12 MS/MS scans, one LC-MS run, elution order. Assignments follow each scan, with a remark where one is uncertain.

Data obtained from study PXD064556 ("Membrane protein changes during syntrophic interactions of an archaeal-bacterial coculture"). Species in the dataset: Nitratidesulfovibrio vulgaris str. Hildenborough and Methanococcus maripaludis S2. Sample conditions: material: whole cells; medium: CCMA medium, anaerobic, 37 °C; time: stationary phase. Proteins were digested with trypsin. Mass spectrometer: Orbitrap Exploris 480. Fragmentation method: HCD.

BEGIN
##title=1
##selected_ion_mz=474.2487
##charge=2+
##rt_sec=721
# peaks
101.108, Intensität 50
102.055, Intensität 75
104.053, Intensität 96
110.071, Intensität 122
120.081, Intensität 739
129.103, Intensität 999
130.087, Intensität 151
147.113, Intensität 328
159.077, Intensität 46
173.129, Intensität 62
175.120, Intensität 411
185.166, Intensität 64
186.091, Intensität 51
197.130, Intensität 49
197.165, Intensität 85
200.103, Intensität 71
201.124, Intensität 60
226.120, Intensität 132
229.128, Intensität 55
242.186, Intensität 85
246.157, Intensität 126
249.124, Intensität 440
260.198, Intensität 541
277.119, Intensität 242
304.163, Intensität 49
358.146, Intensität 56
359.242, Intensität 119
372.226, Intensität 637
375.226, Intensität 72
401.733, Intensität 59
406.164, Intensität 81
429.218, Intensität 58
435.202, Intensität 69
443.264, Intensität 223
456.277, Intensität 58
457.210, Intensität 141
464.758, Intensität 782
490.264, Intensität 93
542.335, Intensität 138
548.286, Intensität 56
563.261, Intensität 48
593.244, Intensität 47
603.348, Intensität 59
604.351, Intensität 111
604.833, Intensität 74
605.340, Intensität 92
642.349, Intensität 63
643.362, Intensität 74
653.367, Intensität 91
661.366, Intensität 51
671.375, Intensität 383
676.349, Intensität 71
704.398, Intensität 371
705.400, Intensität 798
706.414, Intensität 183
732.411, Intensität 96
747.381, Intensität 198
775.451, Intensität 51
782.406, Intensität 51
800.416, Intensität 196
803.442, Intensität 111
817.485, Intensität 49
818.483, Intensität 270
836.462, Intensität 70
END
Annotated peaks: {"y1": 147.11, "y3": 372.23, "y4": 443.26, "y5": 542.34, "y6": 671.38, "y7": 800.42, "b2": 277.12, "b3": 406.16, "y1-H2O": 129.10, "y1-NH3": 130.09, "y6-H2O": 653.37, "y7-H2O": 782.41, "a2": 249.12, "K immonium": 101.11, "E immonium": 102.06, "F immonium": 120.08}
Peptide candidates:
  FEEVAPQK	99%
Chemical formula: C43H66N10O14
Monoisotopic mass: 946.4760 Da
Error: +7.2 ppm
Probably mixed in: KITIVTDR, 2+, precursor 473.29. Ions: y1 175.12, b2 242.19, y4 490.26, y5 603.35, y6 704.40, y7 817.49

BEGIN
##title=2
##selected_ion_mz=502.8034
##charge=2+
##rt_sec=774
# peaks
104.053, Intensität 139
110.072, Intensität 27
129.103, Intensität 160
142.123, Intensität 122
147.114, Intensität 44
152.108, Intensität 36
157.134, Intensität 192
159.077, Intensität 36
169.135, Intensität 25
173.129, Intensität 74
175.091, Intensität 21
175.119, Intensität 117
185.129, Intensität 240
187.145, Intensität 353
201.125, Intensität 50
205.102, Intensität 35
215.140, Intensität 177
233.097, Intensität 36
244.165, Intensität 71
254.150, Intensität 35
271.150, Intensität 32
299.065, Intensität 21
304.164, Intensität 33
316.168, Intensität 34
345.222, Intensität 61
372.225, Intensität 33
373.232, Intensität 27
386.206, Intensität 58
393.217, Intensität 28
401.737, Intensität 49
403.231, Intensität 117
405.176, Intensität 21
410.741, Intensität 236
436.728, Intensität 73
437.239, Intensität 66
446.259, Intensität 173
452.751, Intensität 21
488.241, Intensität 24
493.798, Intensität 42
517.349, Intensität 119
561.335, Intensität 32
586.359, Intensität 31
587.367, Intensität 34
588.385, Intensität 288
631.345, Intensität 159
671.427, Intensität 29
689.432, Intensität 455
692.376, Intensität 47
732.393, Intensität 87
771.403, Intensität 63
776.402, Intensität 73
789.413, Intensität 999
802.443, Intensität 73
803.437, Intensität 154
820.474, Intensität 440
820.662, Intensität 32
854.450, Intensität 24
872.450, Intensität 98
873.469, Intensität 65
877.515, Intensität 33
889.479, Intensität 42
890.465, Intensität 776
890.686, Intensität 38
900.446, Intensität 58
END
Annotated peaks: {"y1": 147.11, "y4": 517.35, "y5": 588.39, "y6": 689.43, "y6++": 345.22, "y7": 820.47, "y7++": 410.74, "y8++": 446.26, "b2": 185.13, "b3": 316.17, "y1-H2O": 129.10, "y6-H2O": 671.43, "y7-H2O++": 401.74, "a2": 157.13, "precursor-H2O++": 493.80, "M immonium": 104.05}
Peptide candidates:
  LAMTATIRK	99%
Chemical formula: C43H81N13O12S
Monoisotopic mass: 1003.5848 Da
Error: +7.4 ppm
Probably mixed in: ITGTEVVER, 2+, precursor 502.28. Ions: y1 175.12, b2 215.14, y2 304.16, y3 403.23, y5 631.35, y6 732.39, y7 789.41, y8 890.47

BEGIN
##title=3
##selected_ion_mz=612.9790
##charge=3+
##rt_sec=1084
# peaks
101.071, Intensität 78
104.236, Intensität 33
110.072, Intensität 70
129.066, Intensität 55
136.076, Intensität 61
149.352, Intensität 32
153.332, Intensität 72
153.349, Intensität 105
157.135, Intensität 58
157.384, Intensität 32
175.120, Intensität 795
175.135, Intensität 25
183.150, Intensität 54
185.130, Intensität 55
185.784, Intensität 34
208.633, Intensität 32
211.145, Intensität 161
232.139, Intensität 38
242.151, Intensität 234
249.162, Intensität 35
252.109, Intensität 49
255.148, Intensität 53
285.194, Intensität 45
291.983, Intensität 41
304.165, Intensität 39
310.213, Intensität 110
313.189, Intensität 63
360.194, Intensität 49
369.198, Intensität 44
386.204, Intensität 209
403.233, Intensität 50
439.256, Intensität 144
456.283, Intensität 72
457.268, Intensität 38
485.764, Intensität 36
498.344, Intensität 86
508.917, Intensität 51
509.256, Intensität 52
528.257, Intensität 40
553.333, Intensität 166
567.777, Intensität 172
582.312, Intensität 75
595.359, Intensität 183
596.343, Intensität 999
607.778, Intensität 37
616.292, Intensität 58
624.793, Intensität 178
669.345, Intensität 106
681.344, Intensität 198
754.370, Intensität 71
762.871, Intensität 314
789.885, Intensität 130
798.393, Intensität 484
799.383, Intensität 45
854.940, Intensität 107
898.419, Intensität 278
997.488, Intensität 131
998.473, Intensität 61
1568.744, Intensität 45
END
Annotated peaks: {"y1": 175.12, "y2": 232.14, "y3": 369.20, "y6": 582.31, "y7": 669.35, "y9": 898.42, "y10": 997.49, "y11++": 567.78, "y12++": 624.79, "y13++": 681.34, "y14++": 762.87, "y15++": 798.39, "y16++": 854.94, "b2": 129.07, "b3": 242.15, "b4": 313.19, "y12-NH3++": 616.29, "y14-NH3++": 754.37, "y15-NH3++": 789.89, "a2": 101.07, "a4": 285.19, "internal AL-CO": 157.14, "internal AL": 185.13, "internal NH": 252.11, "internal YINH": 528.26, "H immonium": 110.07, "Y immonium": 136.08}
Peptide candidates:
  GALAYINHVNDSGGVHGR	99%
Chemical formula: C78H121N27O25
Monoisotopic mass: 1835.9027 Da
Error: +6.8 ppm

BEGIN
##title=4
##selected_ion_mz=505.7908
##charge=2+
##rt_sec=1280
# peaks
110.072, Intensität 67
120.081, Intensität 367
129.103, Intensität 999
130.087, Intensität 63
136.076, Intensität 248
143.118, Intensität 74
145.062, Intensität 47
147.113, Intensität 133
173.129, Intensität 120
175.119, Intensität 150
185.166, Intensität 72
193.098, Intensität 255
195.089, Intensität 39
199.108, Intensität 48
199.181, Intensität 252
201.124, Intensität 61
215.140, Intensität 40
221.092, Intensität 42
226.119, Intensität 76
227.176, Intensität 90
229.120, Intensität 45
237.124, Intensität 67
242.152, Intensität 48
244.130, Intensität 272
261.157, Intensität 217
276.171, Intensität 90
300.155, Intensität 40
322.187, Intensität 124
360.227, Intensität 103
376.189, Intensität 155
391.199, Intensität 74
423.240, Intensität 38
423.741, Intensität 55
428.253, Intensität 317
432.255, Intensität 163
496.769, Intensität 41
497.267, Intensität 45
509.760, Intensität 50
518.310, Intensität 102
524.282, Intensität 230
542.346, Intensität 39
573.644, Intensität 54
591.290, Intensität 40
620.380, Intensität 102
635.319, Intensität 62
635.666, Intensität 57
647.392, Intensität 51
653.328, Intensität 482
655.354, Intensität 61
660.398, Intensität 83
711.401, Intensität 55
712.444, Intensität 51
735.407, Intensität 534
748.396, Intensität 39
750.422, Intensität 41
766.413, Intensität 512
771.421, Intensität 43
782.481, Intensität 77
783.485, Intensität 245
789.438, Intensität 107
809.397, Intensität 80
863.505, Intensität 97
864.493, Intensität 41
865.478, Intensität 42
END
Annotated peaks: {"y1": 147.11, "y2": 261.16, "y3": 360.23, "y5": 620.38, "y6": 735.41, "y7": 863.51, "y7++": 432.26, "b2": 276.17, "b3": 391.20, "b6": 750.42, "y1-H2O": 129.10, "y1-NH3": 130.09, "y2-NH3": 244.13, "y7-NH3++": 423.74, "internal DLF": 376.19, "F immonium": 120.08}
Peptide candidates:
  FKDLFVNK	99%
Chemical formula: C49H75N11O12
Monoisotopic mass: 1009.5597 Da
Error: +7.3 ppm
Probably mixed in: SGVIETTFR, 2+, precursor 505.27. Ions: b2 145.06, y1 175.12, y2 322.19, y3 423.24, y4 524.28, y5 653.33, y6 766.41, y7 865.48

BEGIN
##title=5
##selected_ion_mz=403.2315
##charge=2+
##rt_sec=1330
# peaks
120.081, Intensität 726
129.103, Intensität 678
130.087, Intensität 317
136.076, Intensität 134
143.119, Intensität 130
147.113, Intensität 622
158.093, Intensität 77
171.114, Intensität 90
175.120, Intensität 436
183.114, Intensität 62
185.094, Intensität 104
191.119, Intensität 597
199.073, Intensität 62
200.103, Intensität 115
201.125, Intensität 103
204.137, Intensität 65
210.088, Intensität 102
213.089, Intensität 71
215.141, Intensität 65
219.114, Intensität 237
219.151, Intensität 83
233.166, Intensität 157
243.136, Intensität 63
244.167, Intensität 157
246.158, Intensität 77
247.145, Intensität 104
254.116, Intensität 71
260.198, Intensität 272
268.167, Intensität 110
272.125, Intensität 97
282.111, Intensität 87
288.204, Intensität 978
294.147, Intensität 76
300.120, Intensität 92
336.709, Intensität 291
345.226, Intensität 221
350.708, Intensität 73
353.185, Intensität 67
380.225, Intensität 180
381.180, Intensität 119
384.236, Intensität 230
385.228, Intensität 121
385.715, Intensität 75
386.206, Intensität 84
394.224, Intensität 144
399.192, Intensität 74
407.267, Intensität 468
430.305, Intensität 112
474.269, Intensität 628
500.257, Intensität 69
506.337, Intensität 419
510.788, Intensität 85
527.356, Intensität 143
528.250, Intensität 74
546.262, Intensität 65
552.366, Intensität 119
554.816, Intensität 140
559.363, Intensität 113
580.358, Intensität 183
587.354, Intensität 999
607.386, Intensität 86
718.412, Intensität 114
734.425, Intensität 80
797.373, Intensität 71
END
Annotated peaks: {"y1": 175.12, "y2": 246.16, "y3": 345.23, "y4": 474.27, "y5": 587.35, "y6": 734.43, "b2": 219.11, "y1-NH3": 158.09, "a2": 191.12, "F immonium": 120.08}
Peptide candidates:
  AFLEVAR	90%
Chemical formula: C37H60N10O10
Monoisotopic mass: 804.4494 Da
Error: -1.2 ppm

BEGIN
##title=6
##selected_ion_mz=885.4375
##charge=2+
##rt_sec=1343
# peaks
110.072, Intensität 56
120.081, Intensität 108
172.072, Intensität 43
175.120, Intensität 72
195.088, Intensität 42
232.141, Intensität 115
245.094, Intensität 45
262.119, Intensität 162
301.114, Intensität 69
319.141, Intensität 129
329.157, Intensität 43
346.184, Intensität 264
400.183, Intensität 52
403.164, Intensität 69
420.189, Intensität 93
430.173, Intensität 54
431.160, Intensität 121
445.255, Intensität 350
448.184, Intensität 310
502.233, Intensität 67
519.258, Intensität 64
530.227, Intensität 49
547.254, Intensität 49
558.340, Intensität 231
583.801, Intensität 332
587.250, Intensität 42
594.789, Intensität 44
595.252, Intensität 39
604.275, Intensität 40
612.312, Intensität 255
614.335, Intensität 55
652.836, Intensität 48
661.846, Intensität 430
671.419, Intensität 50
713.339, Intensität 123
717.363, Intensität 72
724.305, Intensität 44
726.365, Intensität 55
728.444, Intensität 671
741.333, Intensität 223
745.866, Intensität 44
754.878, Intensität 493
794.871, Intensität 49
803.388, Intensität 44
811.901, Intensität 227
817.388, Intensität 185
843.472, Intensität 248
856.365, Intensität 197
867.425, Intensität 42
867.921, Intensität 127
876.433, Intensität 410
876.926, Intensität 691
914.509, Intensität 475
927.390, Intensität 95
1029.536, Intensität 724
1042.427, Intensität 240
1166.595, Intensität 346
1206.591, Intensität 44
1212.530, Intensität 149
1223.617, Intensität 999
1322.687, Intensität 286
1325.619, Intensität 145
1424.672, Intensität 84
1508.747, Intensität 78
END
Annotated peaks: {"y1": 175.12, "y2": 232.14, "y3": 346.18, "y4": 445.26, "y5": 558.34, "y6": 671.42, "y7": 728.44, "y8": 843.47, "y9": 914.51, "y10": 1029.54, "y11": 1166.60, "y11++": 583.80, "y12": 1223.62, "y12++": 612.31, "y13": 1322.69, "y13++": 661.85, "y14++": 726.37, "y15": 1508.75, "y15++": 754.88, "y16++": 811.90, "b2": 262.12, "b3": 319.14, "b4": 448.18, "b5": 547.25, "b6": 604.28, "b7": 741.33, "b8": 856.37, "b9": 927.39, "b10": 1042.43, "b12": 1212.53, "b13": 1325.62, "b14": 1424.67, "y3-NH3": 329.16, "y12-NH3": 1206.59, "y13-H2O++": 652.84, "y14-H2O++": 717.36, "y15-H2O++": 745.87, "y16-NH3++": 803.39, "b2-NH3": 245.09, "b4-H2O": 430.17, "b4-NH3": 431.16, "b5-NH3": 530.23, "b6-NH3": 587.25, "b7-NH3": 724.31, "a4": 420.19, "a5": 519.26, "a7": 713.34, "precursor-H2O++": 876.43, "precursor-NH3++": 876.93, "internal NG": 172.07, "internal GH": 195.09, "internal NGE": 301.11, "internal NGEV": 400.18, "H immonium": 110.07, "F immonium": 120.08}
Peptide candidates:
  FNGEVGHDADGLIVNGR	99%
Chemical formula: C75H116N24O26
Monoisotopic mass: 1768.8493 Da
Error: +6.3 ppm

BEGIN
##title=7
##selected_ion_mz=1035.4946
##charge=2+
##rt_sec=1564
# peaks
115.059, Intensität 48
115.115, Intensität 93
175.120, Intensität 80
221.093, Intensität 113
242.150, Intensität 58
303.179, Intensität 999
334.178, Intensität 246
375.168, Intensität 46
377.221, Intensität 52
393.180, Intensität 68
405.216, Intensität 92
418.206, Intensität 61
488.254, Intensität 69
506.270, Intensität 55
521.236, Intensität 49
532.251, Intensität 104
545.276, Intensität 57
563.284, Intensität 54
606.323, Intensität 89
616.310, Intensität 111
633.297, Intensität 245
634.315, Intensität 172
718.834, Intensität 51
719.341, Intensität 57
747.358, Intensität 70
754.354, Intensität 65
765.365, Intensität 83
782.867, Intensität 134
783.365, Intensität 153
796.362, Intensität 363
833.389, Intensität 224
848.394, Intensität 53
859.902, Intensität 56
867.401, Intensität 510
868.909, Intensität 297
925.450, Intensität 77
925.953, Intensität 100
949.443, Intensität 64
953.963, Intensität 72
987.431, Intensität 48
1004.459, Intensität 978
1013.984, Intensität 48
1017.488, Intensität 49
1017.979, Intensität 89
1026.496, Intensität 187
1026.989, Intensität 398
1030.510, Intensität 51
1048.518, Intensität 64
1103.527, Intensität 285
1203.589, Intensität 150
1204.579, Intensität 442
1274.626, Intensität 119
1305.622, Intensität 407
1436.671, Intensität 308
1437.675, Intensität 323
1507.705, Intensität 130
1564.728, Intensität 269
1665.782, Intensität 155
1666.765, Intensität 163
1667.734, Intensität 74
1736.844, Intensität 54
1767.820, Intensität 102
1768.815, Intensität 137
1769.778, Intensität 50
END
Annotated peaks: {"y1": 175.12, "y2": 303.18, "y3": 418.21, "y4": 532.25, "y5": 633.30, "y6": 796.36, "y7": 867.40, "y8": 1004.46, "y9": 1103.53, "y10": 1204.58, "y11": 1305.62, "y12": 1436.67, "y12++": 718.83, "y13": 1507.71, "y13++": 754.35, "y14": 1564.73, "y14++": 782.87, "y15": 1665.78, "y15++": 833.39, "y16++": 868.91, "y17++": 925.45, "y18++": 953.96, "b2": 221.09, "b3": 334.18, "b4": 405.22, "b6": 563.28, "b8": 765.37, "b12": 1203.59, "b13": 1274.63, "b14++": 719.34, "b17": 1767.82, "y8-NH3": 987.43, "y16-H2O++": 859.90, "b5-H2O": 488.25, "b6-H2O": 545.28, "b7-H2O": 616.31, "b8-H2O": 747.36, "b9-H2O": 848.39, "b10-H2O": 949.44, "b11-H2O": 1048.52, "a4": 377.22, "precursor-H2O++": 1026.50, "precursor-NH3++": 1026.99, "internal GIA": 242.15, "y14++ iso1": 783.37, "y17++ iso1": 925.95, "y12 iso1": 1437.68, "b17 iso1": 1768.82}
Peptide candidates:
  YGIATGAMTTVHAYTNDQR	99%
Chemical formula: C88H136N26O30S
Monoisotopic mass: 2068.9636 Da
Error: +5.3 ppm

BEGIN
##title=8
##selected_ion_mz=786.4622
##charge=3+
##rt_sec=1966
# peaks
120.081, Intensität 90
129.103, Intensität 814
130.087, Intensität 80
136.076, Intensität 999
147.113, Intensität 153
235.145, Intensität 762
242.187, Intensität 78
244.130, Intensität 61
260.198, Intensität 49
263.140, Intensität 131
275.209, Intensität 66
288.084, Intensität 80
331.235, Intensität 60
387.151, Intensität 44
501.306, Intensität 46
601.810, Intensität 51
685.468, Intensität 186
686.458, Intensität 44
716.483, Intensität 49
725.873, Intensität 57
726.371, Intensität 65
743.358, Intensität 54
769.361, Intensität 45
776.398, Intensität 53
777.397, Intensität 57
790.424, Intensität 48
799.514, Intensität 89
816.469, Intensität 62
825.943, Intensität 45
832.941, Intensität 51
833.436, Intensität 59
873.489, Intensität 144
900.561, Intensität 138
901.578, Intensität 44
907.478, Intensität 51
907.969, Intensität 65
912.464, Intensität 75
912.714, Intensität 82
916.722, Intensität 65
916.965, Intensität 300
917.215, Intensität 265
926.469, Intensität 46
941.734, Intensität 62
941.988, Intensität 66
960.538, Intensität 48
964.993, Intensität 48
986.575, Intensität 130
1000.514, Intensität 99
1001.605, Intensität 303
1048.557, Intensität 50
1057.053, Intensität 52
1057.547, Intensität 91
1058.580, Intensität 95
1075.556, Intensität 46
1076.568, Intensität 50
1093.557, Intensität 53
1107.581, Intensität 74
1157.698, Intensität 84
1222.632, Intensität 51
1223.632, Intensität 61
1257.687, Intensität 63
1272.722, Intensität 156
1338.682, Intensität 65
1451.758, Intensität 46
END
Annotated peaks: {"y1": 147.11, "y2": 275.21, "y6": 685.47, "y7": 799.51, "y8": 900.56, "y9": 1001.61, "y9++": 501.31, "y11": 1157.70, "y12": 1272.72, "y20++": 1058.58, "b2": 242.19, "b7": 816.47, "b8": 873.49, "b9": 986.58, "b12": 1257.69, "y1-H2O": 129.10, "y1-NH3": 130.09, "F immonium": 120.08}
Peptide candidates:
  IKEFNALGLVDGVTTNPSLIKK	99%
Chemical formula: C107H181N27O32
Monoisotopic mass: 2356.3366 Da
Error: +11.9 ppm

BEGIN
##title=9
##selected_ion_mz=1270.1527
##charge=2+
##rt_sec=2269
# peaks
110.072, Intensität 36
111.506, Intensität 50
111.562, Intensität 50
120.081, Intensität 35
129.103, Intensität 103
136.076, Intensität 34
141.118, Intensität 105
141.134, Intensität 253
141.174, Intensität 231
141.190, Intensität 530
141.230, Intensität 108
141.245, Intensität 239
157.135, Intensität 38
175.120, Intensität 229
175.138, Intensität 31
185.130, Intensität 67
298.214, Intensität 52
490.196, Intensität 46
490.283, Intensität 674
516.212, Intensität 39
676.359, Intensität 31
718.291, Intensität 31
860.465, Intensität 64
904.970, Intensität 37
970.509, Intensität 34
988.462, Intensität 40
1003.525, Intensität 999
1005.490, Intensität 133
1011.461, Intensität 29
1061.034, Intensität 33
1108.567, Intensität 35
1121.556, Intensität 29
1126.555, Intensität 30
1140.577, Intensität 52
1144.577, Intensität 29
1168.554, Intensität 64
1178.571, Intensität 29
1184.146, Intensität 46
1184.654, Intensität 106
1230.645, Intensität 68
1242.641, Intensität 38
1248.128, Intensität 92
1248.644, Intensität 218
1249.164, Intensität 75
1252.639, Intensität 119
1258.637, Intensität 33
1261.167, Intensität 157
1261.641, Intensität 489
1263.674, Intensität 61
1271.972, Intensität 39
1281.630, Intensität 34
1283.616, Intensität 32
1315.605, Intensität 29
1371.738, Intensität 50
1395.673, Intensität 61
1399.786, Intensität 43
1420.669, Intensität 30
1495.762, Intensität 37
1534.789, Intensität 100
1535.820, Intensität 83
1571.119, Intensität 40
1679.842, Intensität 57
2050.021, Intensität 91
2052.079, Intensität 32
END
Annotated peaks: {"y1": 175.12, "y4": 490.28, "y9": 1005.49, "y10": 1168.55, "y11": 1281.63, "y12": 1395.67, "y15": 1679.84, "y18++": 1003.53, "y19++": 1061.03, "b8": 860.47, "b12": 1258.64, "b13": 1371.74, "b14": 1534.79, "b19": 2050.02, "b21++": 1126.56, "y9-NH3": 988.46, "precursor-NH3++": 1261.64, "internal AL-CO": 157.14, "internal AL": 185.13, "internal PMTAD": 516.21, "F immonium": 120.08, "Y immonium": 136.08}
Peptide candidates:
  LFGTDGLRGQVNIYPMTADMALR	90%
Chemical formula: C111H179N31O33S2
Monoisotopic mass: 2538.2723 Da
Error: +7.3 ppm

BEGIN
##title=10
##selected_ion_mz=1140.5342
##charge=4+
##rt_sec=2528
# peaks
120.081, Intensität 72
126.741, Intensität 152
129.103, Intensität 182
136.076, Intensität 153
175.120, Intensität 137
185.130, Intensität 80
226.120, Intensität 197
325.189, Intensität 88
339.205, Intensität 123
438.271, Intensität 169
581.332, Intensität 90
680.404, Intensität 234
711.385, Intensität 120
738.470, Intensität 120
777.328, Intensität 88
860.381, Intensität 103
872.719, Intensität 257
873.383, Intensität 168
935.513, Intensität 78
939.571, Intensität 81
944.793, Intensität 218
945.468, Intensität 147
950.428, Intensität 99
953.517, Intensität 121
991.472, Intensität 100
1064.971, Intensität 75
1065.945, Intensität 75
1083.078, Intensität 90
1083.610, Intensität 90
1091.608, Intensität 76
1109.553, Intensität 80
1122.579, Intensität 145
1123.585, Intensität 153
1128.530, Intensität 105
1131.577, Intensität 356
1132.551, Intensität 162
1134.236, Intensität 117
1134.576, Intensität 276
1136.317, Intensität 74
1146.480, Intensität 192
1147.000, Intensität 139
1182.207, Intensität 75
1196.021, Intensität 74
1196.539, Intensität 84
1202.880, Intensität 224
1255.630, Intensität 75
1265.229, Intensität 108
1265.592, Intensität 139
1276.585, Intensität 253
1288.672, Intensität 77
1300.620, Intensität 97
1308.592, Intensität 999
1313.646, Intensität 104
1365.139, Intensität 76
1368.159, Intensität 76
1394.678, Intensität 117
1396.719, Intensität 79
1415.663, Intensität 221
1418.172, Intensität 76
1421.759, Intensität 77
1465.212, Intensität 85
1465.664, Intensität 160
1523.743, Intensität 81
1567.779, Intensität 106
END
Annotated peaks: {"y1": 175.12, "y18++": 1064.97, "y19++": 1146.48, "y20++": 1196.02, "y22++": 1308.59, "y22+++": 872.72, "y23++": 1365.14, "y24++": 1415.66, "y25++": 1465.21, "y32+++": 1202.88, "b5": 581.33, "b6": 680.40, "b8": 953.52, "y22-CH4SO++": 1276.59, "b8-H2O": 935.51, "internal PQV": 325.19, "internal LPQ": 339.21, "internal PQLVSW": 711.39, "F immonium": 120.08, "Y immonium": 136.08}
Peptide candidates:
  ELPQLVSWPMDGGGYVTLPQVYTESPDRPGFM(ox)HSNMGMYR	45%
  ELPQLVSWPMDGGGYVTLPQVYTESPDRPGFMHSNM(ox)GMYR	30%
  ELPQLVSWPMDGGGYVTLPQVYTESPDRPGFMHSNMGM(ox)YR	15%
The peaks do not settle the modification site.

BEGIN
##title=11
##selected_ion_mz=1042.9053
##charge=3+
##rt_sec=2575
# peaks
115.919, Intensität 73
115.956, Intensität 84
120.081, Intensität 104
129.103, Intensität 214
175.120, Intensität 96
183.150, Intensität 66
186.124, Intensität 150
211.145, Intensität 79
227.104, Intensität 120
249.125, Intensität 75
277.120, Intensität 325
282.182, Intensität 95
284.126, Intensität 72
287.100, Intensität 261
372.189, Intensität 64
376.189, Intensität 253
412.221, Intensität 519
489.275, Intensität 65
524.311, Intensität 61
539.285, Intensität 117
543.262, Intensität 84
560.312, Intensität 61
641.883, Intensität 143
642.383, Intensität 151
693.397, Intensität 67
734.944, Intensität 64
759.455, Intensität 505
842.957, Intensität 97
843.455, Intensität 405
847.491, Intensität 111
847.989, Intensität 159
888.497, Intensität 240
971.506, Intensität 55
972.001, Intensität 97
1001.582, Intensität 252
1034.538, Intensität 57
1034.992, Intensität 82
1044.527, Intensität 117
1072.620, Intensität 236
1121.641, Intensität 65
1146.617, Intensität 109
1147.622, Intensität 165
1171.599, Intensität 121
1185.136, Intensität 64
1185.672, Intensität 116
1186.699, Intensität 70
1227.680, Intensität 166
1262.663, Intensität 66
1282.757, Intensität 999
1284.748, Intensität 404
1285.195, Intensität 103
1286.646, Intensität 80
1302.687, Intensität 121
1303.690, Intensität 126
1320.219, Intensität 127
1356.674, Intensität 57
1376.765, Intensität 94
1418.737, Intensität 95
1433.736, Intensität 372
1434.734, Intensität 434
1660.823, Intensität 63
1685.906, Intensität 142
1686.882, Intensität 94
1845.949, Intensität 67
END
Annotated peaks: {"y1": 175.12, "y7": 759.46, "y8": 888.50, "y9": 1001.58, "y10": 1072.62, "y12": 1282.76, "y12++": 641.88, "y16++": 847.49, "b2": 277.12, "b3": 376.19, "b4": 489.28, "b5": 560.31, "b11": 1302.69, "b12": 1433.74, "b17++": 971.51, "b26-NH3++": 1418.74, "a2": 249.13, "internal PL-CO": 183.15, "internal GK": 186.12, "internal PL": 211.15, "internal PE": 227.10, "internal PLA": 282.18, "internal PEG": 284.13, "internal PEGK": 412.22, "internal PLALE": 524.31, "F immonium": 120.08, "y12++ iso1": 642.38, "y16++ iso1": 847.99, "b17++ iso1": 972.00, "b11 iso1": 1303.69, "b12 iso1": 1434.73}
Peptide candidates:
  FEVLANPDRLFMPEGKPLALEPVAFAVR	90%
Chemical formula: C146H228N36O38S
Monoisotopic mass: 3125.6736 Da
Error: +6.5 ppm

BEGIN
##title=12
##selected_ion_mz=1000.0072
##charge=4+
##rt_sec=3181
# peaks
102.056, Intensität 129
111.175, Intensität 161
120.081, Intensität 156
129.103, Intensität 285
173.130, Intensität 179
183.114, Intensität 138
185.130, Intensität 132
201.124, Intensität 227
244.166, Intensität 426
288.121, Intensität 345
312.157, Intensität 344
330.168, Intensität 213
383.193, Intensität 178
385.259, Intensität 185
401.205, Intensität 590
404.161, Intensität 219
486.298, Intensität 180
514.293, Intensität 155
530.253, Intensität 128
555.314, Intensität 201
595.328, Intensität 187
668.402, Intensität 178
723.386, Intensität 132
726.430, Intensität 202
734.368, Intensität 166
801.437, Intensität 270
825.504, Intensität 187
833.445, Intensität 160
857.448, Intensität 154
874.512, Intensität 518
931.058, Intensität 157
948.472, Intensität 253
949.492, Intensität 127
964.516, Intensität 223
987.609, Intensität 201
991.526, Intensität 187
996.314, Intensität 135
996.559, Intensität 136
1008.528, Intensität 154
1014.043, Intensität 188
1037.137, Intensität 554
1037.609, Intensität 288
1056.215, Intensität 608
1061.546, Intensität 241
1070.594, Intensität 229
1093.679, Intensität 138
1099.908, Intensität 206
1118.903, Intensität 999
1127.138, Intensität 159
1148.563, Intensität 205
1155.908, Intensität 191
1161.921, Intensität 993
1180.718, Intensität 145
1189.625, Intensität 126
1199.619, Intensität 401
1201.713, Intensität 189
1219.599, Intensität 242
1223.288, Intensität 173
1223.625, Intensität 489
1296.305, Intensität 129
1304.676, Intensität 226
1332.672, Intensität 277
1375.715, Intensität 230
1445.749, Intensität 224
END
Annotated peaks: {"y6": 734.37, "y7": 833.45, "y8": 948.47, "y9": 1061.55, "y10": 1189.63, "y10++": 595.33, "y11": 1304.68, "y12": 1375.72, "y14++": 801.44, "y28+++": 1056.22, "y29+++": 1099.91, "y30+++": 1118.90, "y31+++": 1161.92, "y32+++": 1199.62, "y33+++": 1223.29, "b2": 201.12, "b3": 330.17, "b4": 401.21, "b5": 514.29, "b2-H2O": 183.11, "b3-H2O": 312.16, "b4-H2O": 383.19, "a2": 173.13, "a5": 486.30, "internal AL": 185.13, "internal SEA": 288.12, "E immonium": 102.06, "F immonium": 120.08, "y33+++ iso1": 1223.63}
Peptide candidates:
  LSEALEGMGSSLEEGRFLQEMTLLADKLDVSEELTR	90%
Chemical formula: C170H282N44O62S2
Monoisotopic mass: 3995.9708 Da
Error: +7.2 ppm